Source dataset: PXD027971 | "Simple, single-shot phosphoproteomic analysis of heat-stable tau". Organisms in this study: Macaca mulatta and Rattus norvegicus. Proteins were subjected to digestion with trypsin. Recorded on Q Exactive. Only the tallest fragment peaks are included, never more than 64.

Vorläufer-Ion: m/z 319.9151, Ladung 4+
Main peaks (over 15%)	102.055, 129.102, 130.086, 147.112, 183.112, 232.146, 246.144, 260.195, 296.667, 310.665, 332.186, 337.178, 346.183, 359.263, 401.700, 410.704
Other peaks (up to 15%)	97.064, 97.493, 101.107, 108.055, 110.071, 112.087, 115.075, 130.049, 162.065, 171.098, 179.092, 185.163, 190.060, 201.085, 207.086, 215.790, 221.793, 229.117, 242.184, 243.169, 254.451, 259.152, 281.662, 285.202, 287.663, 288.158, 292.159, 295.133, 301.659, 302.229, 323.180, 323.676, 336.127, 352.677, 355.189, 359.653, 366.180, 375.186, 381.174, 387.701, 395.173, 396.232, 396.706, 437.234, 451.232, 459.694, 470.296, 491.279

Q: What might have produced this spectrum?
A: RKS(+79.97)HEAEVLK (confidence 0.99)

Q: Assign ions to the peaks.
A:
101.107,imm(K)
102.055,imm(E)
110.071,imm(H)
112.087,imm(R-NH3)
129.102,y1-H2O
130.086,y1-NH3
147.112,y1
201.085,internal EA
229.117,internal EV
242.184,y2-H2O
243.169,y2-NH3
246.144,b4-H3PO4²⁺
260.195,y2
285.202,b2
295.133,b4²⁺
310.665,b5-H3PO4²⁺
346.183,b6-H3PO4²⁺
359.263,y3
359.653,b5²⁺
395.173,b6²⁺
410.704,b7-H3PO4²⁺
459.694,b7²⁺
470.296,y4-H2O
491.279,b4-H3PO4

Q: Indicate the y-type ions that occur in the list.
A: y1, y2 and y3.

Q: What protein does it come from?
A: Stathmin (Stmn1, P13668, Rattus norvegicus), residues 61 to 70 (shared; other genes: 6).

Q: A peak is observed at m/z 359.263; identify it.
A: It is y3 at m/z 359.263: the last 3 residues (VLK), charge 1+.

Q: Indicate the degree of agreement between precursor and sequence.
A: The error is -1.8 ppm relative to the theoretical m/z of 319.9157.